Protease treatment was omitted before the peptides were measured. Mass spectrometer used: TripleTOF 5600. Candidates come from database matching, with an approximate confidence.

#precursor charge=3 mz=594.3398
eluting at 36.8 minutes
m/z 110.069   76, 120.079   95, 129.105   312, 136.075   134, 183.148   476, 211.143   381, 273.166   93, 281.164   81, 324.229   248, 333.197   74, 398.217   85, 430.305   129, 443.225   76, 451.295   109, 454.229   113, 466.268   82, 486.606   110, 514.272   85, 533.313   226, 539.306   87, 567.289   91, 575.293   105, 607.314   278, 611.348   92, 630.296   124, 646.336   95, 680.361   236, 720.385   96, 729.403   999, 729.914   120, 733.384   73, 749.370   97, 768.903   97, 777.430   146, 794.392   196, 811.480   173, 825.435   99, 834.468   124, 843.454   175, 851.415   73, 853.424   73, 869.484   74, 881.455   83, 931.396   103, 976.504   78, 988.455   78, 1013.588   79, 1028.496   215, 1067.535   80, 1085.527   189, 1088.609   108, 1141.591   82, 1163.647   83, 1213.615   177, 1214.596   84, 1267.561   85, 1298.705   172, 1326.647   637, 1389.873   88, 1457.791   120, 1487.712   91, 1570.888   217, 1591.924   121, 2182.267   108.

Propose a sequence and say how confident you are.
IPIPSGKNYFSFGKIL
Estimated confidence: 0.99

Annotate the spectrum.
  430.305 y_4
  811.480 y_7
  1088.609 y_9
  1457.791 y_13
  729.403 y_13++
  486.606 y_13+++
  1570.888 y_14
  834.468 y_15++
  211.143 b_2
  324.229 b_3
  768.903 b_14++
  825.435 b_15++
  720.385 y_13-H2O++
  777.430 y_14-NH3++
  183.148 a_2
  333.197 int(FGK)
  120.079 F immonium
  136.075 Y immonium
  729.914 y_13++ M+1